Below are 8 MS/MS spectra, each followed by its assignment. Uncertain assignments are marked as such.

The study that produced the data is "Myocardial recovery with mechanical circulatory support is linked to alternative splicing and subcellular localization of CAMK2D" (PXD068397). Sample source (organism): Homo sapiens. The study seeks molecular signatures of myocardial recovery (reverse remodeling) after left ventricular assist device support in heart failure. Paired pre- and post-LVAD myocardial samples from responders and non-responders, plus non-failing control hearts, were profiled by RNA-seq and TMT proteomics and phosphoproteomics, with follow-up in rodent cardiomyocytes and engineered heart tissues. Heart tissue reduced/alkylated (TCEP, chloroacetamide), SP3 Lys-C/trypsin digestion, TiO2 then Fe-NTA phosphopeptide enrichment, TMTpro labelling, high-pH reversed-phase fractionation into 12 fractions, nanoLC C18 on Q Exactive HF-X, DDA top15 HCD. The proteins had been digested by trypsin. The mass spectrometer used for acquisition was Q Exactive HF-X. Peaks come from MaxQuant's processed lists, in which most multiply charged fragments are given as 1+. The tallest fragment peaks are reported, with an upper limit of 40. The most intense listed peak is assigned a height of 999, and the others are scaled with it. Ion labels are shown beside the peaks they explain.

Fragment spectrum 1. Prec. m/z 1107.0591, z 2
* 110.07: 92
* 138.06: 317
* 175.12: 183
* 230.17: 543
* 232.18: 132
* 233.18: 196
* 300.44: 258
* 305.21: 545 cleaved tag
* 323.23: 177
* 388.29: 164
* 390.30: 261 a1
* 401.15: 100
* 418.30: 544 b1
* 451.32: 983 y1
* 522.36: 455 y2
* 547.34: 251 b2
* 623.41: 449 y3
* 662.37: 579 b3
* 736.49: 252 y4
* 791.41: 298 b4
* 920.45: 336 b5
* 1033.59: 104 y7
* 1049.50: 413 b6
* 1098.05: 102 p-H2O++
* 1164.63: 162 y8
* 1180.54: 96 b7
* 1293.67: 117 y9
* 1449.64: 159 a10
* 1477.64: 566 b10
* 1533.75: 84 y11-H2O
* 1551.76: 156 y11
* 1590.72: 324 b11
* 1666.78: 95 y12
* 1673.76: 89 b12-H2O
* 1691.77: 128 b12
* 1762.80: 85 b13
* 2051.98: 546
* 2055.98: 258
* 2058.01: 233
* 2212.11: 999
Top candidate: (tmtpro)-LEDEEEMN(-nh3)AELTAK(tmtpro)
Posterior probability: 70%
Other possibilities: none found

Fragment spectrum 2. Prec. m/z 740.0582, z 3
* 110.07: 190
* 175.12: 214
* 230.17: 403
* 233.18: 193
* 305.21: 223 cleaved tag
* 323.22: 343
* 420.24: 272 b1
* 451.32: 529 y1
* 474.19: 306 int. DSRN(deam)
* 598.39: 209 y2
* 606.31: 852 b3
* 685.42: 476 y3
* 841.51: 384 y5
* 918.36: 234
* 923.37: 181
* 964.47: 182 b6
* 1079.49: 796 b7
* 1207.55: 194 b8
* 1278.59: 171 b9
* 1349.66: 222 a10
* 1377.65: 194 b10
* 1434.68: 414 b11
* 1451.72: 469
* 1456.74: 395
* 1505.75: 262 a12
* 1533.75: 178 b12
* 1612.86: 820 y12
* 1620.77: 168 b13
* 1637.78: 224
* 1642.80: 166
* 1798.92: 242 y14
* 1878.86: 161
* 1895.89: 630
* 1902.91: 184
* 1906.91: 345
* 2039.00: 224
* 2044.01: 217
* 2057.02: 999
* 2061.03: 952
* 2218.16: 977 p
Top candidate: (tmtpro)-DADSRN(deam)DQAVGVSFK(tmtpro)
Posterior probability: 90%
Other possibilities: (tmtpro)-DADSR(cit)NDQAVGVSFK(tmtpro) (5%)
The site of the modification is ambiguous.
PTMs: a TMTpro tag on the N-terminus, deamidation on N6 and a TMTpro tag on K15
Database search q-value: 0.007

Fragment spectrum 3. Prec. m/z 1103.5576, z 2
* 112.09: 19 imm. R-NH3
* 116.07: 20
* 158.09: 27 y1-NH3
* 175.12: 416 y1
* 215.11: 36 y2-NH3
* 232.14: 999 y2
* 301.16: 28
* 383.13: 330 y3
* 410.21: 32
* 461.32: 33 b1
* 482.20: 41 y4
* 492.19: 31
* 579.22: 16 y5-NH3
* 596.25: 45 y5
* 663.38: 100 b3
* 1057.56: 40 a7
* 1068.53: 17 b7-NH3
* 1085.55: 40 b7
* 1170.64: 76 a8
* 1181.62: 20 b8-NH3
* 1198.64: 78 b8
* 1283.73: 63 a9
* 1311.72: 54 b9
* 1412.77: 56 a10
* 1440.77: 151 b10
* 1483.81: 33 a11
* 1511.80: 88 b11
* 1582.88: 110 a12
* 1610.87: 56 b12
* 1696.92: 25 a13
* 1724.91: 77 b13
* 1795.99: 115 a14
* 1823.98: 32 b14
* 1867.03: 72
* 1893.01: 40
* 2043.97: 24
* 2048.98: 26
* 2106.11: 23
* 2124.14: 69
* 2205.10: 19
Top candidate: (tmtpro)-RSDTGTYIIEAVNVC(triox)GR
Posterior probability: 90%
Other possibilities: none found
PTMs: a TMTpro tag on the N-terminus and trioxidation on C15
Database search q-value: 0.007

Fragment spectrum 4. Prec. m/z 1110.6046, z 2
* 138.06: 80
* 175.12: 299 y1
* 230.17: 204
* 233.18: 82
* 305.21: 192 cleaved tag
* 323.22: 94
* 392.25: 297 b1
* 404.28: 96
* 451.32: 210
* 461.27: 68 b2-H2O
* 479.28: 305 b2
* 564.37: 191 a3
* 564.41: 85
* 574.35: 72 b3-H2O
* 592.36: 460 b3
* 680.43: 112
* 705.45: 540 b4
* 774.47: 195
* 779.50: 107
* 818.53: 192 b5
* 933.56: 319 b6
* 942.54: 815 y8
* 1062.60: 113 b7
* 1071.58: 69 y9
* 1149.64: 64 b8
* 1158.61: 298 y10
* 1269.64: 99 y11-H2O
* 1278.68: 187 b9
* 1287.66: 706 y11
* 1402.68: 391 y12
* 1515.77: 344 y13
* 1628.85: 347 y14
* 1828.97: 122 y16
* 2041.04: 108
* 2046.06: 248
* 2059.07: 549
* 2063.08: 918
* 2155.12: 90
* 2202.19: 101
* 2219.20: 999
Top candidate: (tmtpro)-SSILIDESEPTTNIQIR
Posterior probability: 99%
Other possibilities: none found
PTMs: a TMTpro tag on the N-terminus
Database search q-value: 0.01
Cleavage: one end was not made by the enzyme

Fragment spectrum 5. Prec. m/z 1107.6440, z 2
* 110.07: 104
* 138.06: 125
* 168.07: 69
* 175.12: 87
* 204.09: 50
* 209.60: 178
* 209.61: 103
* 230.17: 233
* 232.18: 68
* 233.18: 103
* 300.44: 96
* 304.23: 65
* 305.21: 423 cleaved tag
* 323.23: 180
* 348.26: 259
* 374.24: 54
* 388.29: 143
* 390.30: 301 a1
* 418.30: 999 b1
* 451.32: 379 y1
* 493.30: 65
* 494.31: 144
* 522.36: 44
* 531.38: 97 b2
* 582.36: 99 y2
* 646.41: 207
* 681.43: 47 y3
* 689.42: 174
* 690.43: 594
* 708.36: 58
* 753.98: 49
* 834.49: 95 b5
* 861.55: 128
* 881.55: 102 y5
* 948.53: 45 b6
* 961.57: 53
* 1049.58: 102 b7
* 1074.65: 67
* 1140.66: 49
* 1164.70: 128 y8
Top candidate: (tmtpro)-LITSDNTPSVSLVMK(tmtpro) as its M+1 isotope
Posterior probability: 99%
Other possibilities: none found
PTMs: a TMTpro tag on the N-terminus and a TMTpro tag on K15
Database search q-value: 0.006

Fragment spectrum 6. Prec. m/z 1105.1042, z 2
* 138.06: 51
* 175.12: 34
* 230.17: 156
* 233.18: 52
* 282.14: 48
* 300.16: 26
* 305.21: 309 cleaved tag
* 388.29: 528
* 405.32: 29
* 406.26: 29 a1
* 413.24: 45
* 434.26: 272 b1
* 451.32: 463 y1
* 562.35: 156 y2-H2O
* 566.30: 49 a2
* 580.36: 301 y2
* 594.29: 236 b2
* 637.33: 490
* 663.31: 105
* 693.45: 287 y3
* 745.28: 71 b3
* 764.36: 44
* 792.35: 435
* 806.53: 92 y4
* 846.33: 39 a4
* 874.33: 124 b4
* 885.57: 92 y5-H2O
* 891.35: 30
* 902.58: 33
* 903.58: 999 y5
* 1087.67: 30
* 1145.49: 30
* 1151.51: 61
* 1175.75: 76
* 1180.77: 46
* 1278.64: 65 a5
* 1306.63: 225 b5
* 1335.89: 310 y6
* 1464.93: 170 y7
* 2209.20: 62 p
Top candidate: (tmtpro)-EC(cam)C(triox)EK(tmtpro)PLLEK(tmtpro)
Posterior probability: 90%
Other possibilities: none found
PTMs: a TMTpro tag on the N-terminus, carbamidomethylation on C2, trioxidation on C3, a TMTpro tag on K5 and a TMTpro tag on K10
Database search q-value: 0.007

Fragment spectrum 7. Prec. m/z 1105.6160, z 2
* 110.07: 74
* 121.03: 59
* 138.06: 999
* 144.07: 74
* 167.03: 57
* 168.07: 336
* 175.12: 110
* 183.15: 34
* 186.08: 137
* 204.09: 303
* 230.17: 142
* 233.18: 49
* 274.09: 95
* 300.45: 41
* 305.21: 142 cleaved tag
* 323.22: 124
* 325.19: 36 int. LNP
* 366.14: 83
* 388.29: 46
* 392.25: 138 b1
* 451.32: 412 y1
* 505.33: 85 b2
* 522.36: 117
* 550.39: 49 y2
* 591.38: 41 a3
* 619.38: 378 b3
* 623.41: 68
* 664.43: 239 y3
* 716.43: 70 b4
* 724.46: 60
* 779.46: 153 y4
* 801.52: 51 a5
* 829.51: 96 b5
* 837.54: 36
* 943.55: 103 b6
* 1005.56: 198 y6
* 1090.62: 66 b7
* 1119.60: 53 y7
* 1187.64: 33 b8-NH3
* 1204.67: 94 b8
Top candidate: (tmtpro)-SLNPINFNPEN(deam)NVK(tmtpro) as its M+1 isotope
Posterior probability: 90%
Other possibilities: none found
PTMs: a TMTpro tag on the N-terminus, deamidation on N11 and a TMTpro tag on K14

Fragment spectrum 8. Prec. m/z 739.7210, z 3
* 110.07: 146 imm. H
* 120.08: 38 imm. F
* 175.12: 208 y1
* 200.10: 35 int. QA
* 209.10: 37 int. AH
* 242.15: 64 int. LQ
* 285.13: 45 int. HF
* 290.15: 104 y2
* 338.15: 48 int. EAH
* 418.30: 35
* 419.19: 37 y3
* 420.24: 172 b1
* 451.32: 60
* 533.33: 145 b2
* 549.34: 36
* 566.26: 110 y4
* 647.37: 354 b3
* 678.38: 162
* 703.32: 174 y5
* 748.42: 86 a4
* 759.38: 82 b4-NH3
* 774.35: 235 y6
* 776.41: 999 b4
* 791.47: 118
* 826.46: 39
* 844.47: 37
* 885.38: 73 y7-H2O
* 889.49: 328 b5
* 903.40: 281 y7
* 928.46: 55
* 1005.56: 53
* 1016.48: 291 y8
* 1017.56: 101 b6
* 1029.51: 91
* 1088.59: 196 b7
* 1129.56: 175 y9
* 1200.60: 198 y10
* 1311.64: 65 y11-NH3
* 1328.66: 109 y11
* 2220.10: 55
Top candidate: (tmtpro)-DLNELQALIEAHFEN(deam)R
Posterior probability: 99%
Other possibilities: none found
PTMs: a TMTpro tag on the N-terminus and deamidation on N15
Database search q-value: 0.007